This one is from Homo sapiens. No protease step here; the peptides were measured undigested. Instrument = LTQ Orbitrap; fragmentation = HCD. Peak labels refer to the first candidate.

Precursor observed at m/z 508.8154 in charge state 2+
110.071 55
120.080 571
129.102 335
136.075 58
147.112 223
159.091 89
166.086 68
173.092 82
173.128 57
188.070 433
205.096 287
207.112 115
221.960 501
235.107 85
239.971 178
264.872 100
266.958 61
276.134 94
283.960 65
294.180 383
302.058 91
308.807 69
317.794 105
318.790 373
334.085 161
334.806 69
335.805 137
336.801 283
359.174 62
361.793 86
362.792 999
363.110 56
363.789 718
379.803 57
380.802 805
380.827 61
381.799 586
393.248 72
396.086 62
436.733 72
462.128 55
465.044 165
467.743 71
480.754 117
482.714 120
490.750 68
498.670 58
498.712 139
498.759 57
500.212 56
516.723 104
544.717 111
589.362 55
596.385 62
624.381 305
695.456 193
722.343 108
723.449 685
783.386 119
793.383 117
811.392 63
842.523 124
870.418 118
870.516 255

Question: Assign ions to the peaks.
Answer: 147.112 = y1 +K | 294.180 = y2 +F | 393.248 = y3 +V | 624.381 = b6 | 723.449 = b7 +V | 870.516 = b8 +F | 129.102 = y1-18 | 596.385 = a6 | 695.456 = a7 | 842.523 = a8 | 120.080 = Imm-F

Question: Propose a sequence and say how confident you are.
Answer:
#1 GRTIPVVFK	0.98

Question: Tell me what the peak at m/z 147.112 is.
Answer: m/z 147.112 is y1: the last residue (K), charge 1+.

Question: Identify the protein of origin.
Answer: DnaJ homolog subfamily B member 1 (DNAJB1, P25685), residues 278 to 286.